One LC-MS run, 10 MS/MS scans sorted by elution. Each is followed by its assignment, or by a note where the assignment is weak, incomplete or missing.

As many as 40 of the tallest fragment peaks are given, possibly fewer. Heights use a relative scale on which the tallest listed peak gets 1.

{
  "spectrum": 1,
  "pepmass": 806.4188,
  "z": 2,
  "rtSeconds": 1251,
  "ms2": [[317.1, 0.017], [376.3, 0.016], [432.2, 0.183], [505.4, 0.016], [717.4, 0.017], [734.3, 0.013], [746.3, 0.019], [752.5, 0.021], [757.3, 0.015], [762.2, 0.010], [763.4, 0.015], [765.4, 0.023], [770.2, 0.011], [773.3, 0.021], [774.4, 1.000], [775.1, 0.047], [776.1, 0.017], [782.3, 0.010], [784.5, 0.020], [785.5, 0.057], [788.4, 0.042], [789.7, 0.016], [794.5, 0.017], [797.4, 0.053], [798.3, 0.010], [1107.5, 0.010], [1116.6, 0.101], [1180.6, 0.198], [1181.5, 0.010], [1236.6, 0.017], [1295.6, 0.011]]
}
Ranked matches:
* (+229.16)-SN(+0.98)GQTIM(+15.99)EEK(+229.16) (confidence 0.50)
* another sequence or form (confidence 0.50)
Peak annotations:
376.3,y1
432.2,b2
797.4,precursor-H2O++
1107.5,b8
1180.6,y8
1181.5,y8 M+1

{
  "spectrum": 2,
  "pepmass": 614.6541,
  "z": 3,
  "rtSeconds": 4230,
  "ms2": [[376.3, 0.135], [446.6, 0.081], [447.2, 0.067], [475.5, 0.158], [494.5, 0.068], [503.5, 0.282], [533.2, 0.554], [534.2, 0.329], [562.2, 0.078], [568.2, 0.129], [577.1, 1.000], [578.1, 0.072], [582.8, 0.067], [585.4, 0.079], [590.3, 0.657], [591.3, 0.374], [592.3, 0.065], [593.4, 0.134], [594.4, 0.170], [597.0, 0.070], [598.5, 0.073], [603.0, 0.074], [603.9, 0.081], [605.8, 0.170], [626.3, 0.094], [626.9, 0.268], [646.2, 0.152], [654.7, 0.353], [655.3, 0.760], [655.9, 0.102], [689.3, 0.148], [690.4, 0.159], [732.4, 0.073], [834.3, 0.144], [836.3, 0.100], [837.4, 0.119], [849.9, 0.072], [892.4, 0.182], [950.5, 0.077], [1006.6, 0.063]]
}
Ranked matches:
* (+229.16)-SSGTSSGVLM(+15.99)VGPNFR selected as M+1 (confidence 0.99)
Mods: a TMT 6/10/11-plex tag on the N-terminus and oxidation on M10; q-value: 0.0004
Peak annotations:
446.6,b8++
475.5,y8++
503.5,b9++
533.2,y4
562.2,b4
577.1,b10++
590.3,y5
597.0,y11++
626.3,b11++
655.3,b12++
689.3,y6
834.3,b15++
836.3,y7
892.4,b8

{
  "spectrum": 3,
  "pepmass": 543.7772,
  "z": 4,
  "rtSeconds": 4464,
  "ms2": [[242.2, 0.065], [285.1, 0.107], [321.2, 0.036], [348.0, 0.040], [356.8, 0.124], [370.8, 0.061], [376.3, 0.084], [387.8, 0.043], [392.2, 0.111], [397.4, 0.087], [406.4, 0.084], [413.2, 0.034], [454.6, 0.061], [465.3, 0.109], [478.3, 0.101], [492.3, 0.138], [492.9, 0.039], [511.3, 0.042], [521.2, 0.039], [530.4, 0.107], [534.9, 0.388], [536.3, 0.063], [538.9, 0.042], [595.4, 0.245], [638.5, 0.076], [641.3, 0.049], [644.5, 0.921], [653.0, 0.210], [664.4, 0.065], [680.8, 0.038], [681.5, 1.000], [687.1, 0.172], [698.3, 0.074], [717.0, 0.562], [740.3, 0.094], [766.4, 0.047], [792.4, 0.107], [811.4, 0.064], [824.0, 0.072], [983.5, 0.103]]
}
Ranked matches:
* LQFHDVAGDIFHQQC(+57.02)K(+229.16) (confidence 0.99)
Mods: carbamidomethylation on C15 and a TMT 6/10/11-plex tag on K16; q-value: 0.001
Peak annotations:
242.2,b2
321.2,b5++
370.8,b6++
376.3,y1
406.4,b7++
465.3,y5++
478.3,y10+++
492.3,b9++
536.3,y2
538.9,y6++
595.4,y7++ or y13+++
641.3,b5
644.5,y14+++
653.0,y8++
664.4,y3
681.5,y9++
687.1,y15+++
717.0,y10++
740.3,b6
766.4,y11++
792.4,y4
811.4,b7
824.0,y12++
983.5,b9

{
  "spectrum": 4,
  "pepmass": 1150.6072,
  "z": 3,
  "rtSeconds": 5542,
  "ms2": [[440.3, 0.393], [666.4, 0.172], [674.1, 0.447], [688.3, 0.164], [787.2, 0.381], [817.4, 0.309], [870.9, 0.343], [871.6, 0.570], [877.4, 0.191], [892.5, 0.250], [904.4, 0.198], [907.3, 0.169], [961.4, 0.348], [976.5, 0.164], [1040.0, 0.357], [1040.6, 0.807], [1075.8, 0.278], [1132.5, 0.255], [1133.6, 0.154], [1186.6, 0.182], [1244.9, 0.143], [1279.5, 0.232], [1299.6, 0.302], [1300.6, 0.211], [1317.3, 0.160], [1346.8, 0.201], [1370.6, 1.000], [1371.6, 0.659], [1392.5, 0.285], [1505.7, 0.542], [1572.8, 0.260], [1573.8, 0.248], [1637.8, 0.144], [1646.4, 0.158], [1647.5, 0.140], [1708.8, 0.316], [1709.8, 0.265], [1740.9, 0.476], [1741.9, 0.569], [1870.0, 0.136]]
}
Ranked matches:
* (+229.16)-EEAEESGPQLAPLGAPAPEPK(+229.16)PEPEPPAR selected as M+1 (confidence 0.99)
Mods: a TMT 6/10/11-plex tag on the N-terminus and a TMT 6/10/11-plex tag on K21; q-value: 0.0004
Peak annotations:
440.3,y4
666.4,y6
674.1,y10++
688.3,b4
787.2,y12++
817.4,b5
870.9,y14++
892.5,y8
904.4,b6
961.4,b7
1040.0,y18++
1075.8,y19++
1132.5,y20++
1186.6,b9
1244.9,y22++
1279.5,b21++
1299.6,b10
1300.6,b10 M+1
1346.8,y10
1370.6,b11
1371.6,b11 M+1
1392.5,b23++
1505.7,b25++
1572.8,y12
1573.8,y12 M+1
1637.8,b14 or b28++
1708.8,b15
1709.8,b15 M+1
1740.9,y14
1741.9,y14 M+1

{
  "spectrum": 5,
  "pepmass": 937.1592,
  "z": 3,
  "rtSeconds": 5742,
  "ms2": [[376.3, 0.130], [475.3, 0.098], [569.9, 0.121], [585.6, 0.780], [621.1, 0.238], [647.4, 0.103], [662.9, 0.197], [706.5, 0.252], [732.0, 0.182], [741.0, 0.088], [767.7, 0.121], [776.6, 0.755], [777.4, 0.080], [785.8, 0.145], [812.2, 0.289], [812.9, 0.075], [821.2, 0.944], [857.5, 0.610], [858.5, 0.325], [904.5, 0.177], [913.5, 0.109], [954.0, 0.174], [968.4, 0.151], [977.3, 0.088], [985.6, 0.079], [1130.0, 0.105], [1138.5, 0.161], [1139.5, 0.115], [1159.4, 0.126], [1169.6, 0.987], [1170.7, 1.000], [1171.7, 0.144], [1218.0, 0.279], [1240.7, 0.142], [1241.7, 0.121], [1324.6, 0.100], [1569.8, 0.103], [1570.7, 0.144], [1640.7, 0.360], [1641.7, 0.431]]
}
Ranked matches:
* (+229.16)-SSFSSDQGLGESSAAPSQPITAVK(+229.16) (confidence 0.90)
Mods: a TMT 6/10/11-plex tag on the N-terminus and a TMT 6/10/11-plex tag on K24; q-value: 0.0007
Peak annotations:
376.3,y1
475.3,y2
569.9,b9++
585.6,y9++
621.1,y10++
647.4,y4
662.9,b11++
706.5,b12++
741.0,b13-H2O++
776.6,b14-H2O++
785.8,b14++
821.2,b15++
857.5,y6
858.5,y6 M+1
968.4,b7
977.3,b18++ or y18-NH3++
1130.0,y21++
1138.5,b9
1139.5,b9 M+1
1169.6,y9
1218.0,b23++
1240.7,y10
1241.7,y10 M+1
1324.6,b11
1569.8,b14
1640.7,b15
1641.7,b15 M+1

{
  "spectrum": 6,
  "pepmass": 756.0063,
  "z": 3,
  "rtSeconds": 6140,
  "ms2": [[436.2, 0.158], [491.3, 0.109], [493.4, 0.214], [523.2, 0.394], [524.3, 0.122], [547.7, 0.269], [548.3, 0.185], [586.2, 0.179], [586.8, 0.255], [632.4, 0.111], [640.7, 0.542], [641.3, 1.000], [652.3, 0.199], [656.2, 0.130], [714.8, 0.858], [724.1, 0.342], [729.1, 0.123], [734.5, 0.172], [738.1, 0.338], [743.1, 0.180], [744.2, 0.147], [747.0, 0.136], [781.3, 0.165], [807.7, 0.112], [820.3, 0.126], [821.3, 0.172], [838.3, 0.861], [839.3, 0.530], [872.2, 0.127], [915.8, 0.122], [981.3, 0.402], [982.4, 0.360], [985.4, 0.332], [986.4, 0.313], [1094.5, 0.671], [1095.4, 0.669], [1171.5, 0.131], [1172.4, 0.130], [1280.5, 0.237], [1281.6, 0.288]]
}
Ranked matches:
* (+229.16)-EYGDTGEIWFGEESM(+15.99)NR selected as M+1 (confidence 0.99)
Mods: a TMT 6/10/11-plex tag on the N-terminus and oxidation on M15; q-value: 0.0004
Peak annotations:
436.2,y3
491.3,b7++
493.4,y8++
523.2,y4
524.3,y4 M+1
547.7,b8++
586.2,y9++
640.7,b9++
652.3,y5
714.8,b10++
743.1,b11++
781.3,y6
807.7,b12++
820.3,y7-H2O
821.3,y7-NH3
838.3,y7
839.3,y7 M+1
872.2,b13++ or y15++
915.8,b14++
981.3,b7
985.4,y8
1094.5,b8
1171.5,y9
1280.5,b9

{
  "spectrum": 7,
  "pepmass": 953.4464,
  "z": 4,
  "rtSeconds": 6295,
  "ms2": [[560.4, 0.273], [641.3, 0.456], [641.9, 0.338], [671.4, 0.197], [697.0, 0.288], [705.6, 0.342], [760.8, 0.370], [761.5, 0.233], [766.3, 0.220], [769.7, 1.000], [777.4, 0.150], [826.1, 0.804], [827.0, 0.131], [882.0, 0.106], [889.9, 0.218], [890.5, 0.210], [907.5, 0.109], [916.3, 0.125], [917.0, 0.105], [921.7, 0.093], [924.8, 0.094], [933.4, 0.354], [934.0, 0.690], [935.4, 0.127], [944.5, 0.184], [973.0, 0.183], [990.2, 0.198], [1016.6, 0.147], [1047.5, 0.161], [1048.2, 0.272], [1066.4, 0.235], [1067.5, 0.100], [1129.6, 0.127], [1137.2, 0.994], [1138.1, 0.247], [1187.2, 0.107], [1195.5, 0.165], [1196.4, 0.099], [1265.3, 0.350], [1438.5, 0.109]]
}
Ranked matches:
* (+229.16)-YDEEGGGEEDQDYDLSQLQQPEAMGHVPSK(+229.16) selected as M+1 (confidence 0.85)
* another sequence or form (confidence 0.15)
Mods: a TMT 6/10/11-plex tag on the N-terminus and a TMT 6/10/11-plex tag on K30; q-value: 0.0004
Peak annotations:
560.4,y3
641.3,y10++ or y4-H2O
705.6,y11++
766.3,b4
769.7,y12++
777.4,b12++
826.1,y13++
889.9,y14++
933.4,y15++
973.0,b15++
990.2,y16++
1016.6,b16++
1047.5,y17++
1066.4,b8
1067.5,b8 M+1
1137.2,b18++
1195.5,b9
1196.4,b9 M+1
1265.3,b20++
1438.5,b11

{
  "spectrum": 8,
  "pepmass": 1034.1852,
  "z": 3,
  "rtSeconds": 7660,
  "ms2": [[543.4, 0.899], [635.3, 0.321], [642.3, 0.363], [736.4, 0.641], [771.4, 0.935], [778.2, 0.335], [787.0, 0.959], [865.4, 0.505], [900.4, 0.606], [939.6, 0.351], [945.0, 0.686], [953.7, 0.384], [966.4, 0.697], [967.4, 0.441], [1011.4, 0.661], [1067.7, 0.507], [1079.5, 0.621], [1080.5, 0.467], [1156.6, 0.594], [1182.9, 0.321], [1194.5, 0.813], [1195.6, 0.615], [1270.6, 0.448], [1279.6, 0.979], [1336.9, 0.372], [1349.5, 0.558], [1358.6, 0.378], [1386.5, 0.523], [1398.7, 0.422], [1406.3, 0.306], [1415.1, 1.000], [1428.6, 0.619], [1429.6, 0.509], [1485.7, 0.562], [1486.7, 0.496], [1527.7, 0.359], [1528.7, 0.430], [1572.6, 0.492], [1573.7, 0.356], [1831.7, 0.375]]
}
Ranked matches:
* (+229.16)-VVDVEEQQLEESGPHDLTETSYLPR selected as M+1 (confidence 0.99)
Mods: a TMT 6/10/11-plex tag on the N-terminus; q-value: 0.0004
Peak annotations:
543.4,b3
635.3,y5
642.3,b4
736.4,y6
771.4,b5
787.0,y14++
865.4,y7
900.4,b6
953.7,b15++
966.4,y8
967.4,y8 M+1
1011.4,b16++
1067.7,b17++
1079.5,y9
1080.5,y9 M+1
1156.6,b8
1182.9,b19++
1194.5,y10
1195.6,y10 M+1
1279.6,y22++
1336.9,y23++
1358.6,b22++
1386.5,y24++
1398.7,b10
1415.1,b23++
1428.6,y12
1429.6,y12 M+1
1485.7,y13
1486.7,y13 M+1
1527.7,b11
1572.6,y14
1573.7,y14 M+1

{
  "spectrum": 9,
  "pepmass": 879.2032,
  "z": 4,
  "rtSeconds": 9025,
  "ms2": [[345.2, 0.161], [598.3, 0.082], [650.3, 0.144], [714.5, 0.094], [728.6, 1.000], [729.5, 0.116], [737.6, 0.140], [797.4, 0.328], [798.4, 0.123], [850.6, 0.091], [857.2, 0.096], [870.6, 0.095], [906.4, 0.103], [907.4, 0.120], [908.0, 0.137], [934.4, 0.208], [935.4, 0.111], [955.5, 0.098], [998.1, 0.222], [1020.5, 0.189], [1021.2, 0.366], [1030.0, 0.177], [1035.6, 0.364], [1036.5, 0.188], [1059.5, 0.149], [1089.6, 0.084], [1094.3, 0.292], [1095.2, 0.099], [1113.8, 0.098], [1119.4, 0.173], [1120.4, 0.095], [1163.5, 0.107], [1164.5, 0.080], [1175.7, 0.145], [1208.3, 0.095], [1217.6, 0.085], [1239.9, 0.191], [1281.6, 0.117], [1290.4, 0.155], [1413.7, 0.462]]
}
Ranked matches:
* (+229.16)-DGPVC(+57.02)LQVK(+229.16)PC(+57.02)TPEFYQTHFQLAYR selected as M+1 (confidence 0.98)
Mods: a TMT 6/10/11-plex tag on the N-terminus, carbamidomethylation on C5, a TMT 6/10/11-plex tag on K9 and carbamidomethylation on C11; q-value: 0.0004
Peak annotations:
345.2,b1
598.3,b4
650.3,y5
728.6,b9++
737.6,y11++
797.4,y6
798.4,y6 M+1
850.6,y13++
857.2,b11++
906.4,b19+++
908.0,b12++
934.4,y7
935.4,y7 M+1
998.1,b21+++
1020.5,b14++ or y16-H2O++
1035.6,y8
1036.5,y8 M+1
1059.5,b23+++
1094.3,b15++
1113.8,b24+++
1163.5,y9
1164.5,y9 M+1
1175.7,b16++
1208.3,y17++
1239.9,b17++
1281.6,b18-NH3++ or b18-H2O++
1290.4,b18++

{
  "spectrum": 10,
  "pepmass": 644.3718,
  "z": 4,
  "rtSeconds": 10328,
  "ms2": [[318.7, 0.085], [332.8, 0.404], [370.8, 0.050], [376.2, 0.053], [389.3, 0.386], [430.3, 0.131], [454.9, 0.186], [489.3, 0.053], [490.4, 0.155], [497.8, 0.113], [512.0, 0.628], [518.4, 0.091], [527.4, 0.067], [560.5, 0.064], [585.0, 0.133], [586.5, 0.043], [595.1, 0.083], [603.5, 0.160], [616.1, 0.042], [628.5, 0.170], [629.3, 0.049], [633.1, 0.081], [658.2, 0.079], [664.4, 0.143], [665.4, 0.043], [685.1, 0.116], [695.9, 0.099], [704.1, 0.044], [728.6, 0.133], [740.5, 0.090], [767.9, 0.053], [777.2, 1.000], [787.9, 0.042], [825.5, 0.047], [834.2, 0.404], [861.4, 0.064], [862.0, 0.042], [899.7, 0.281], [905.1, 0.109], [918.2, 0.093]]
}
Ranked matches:
* (+229.16)-SLPHLMNPSISPAFLHLNK(+229.16) (confidence 0.99)
Mods: a TMT 6/10/11-plex tag on the N-terminus and a TMT 6/10/11-plex tag on K19; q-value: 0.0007
Peak annotations:
332.8,b4++
370.8,y4++
376.2,y1
389.3,b5++
430.3,b2
454.9,b6++
490.4,y2
512.0,b7++
518.4,y12+++
527.4,b3
560.5,b8++
585.0,y8++
586.5,y3-NH3
595.1,b9-H2O++
603.5,y3
628.5,y9++
664.4,b4
665.4,b4 M+1
685.1,y10++
704.1,b11++
728.6,y11++
740.5,y4
777.2,y12++
787.9,b13++
834.2,y13++
899.7,y14++
918.2,b15++

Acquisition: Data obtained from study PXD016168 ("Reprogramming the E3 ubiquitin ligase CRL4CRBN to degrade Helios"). Organism(s): Homo sapiens. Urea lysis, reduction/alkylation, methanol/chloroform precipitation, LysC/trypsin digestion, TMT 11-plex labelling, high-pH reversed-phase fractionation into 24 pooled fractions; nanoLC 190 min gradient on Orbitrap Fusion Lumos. The sample: run type: fraction series; strain: Jurkat; material: cells; health: T-cell acute lymphoblastic leukemia cell line; time: 4 hours; tmt channels: vehicle (DMSO) x3, ALV1 1 µM, ALV2 1 µM; fraction: 6. Protease: trypsin. MS2 spectra: CID, acquired on Orbitrap Fusion Lumos. Fragment masses are of low resolution, good to about 0.5 m/z.